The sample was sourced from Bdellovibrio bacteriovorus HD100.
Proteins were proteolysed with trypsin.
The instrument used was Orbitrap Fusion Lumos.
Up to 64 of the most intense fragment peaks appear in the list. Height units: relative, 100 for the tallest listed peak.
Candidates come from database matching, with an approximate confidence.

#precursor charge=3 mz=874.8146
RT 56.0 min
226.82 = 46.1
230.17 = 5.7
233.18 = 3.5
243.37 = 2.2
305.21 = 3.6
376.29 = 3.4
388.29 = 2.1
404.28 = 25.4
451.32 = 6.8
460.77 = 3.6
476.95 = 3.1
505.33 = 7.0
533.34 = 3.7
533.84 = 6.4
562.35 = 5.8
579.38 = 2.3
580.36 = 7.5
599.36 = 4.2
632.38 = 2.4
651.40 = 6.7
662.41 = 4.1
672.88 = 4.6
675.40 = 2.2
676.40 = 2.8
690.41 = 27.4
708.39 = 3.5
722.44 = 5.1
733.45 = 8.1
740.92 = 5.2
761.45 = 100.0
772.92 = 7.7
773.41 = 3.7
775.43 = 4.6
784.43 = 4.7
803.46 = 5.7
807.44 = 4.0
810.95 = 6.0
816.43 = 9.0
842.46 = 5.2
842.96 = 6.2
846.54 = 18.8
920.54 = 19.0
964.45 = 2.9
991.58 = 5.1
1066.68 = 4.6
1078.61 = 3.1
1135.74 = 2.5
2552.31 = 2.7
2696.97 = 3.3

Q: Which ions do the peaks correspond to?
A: 451.32 = y1 +K[TMTpro], 580.36 = y2 +E, 651.40 = y3 +A, 722.44 = y4 +A, 920.54 = y6 +PT, 460.77 = y6²⁺, 991.58 = y7 +A, 1078.61 = y8 +S, 1066.68 = b4, 533.84 = b4²⁺, 599.36 = b5²⁺ +M, 672.88 = b6²⁺ +M[Oxidation], 708.39 = b7²⁺ +A, 772.92 = b8²⁺ +E, 816.43 = b9²⁺ +S, 562.35 = y2-H2O, 807.44 = b9-H2O²⁺, 842.96 = b10-H2O²⁺, 305.21 = whole tag

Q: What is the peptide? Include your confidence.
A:
1. [TMTpro]-K[TMTpro]ITDMM[Oxidation]AESAPTAAEK[TMTpro] (confidence 0.95)

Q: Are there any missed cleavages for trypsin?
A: Yes, 1; the enzyme did not cut after K1.

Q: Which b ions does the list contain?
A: b4, b5, b6, b7, b8 and b9.